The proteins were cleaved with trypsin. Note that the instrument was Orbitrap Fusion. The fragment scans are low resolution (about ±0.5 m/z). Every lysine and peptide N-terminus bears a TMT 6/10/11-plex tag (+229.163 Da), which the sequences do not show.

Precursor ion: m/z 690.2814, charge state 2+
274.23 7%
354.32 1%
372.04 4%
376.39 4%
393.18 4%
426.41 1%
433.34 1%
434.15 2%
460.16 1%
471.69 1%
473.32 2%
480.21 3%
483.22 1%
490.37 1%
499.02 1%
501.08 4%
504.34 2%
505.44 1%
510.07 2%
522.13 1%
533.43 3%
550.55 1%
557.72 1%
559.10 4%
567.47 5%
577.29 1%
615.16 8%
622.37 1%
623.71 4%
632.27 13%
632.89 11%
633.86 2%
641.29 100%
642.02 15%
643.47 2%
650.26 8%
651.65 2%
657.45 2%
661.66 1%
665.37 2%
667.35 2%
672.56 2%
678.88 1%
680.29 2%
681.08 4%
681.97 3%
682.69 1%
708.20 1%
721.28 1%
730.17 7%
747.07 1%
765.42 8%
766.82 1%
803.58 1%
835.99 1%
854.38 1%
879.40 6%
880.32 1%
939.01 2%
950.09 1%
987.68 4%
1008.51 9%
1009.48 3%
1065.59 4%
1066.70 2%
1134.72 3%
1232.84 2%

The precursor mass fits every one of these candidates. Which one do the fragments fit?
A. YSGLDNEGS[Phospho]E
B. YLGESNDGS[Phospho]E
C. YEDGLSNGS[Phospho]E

Candidate A.

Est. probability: 99%
Peak labels: 641.29: precursor-H3PO4++; 632.27: y6-H3PO4+ or b4-H2O+; 1008.51: b7+; 615.16: y5+; 650.26: b4+; 765.42: b5+; 274.23: y3-H3PO4+; 730.17: y6+; 879.40: b6+; 1065.59: b8+; 372.04: y3+; 393.18: b1+; 501.08: y4+; 480.21: b2+; 1009.48: b7+ 13C; 1066.70: b8+ 13C; 880.32: b6+ 13C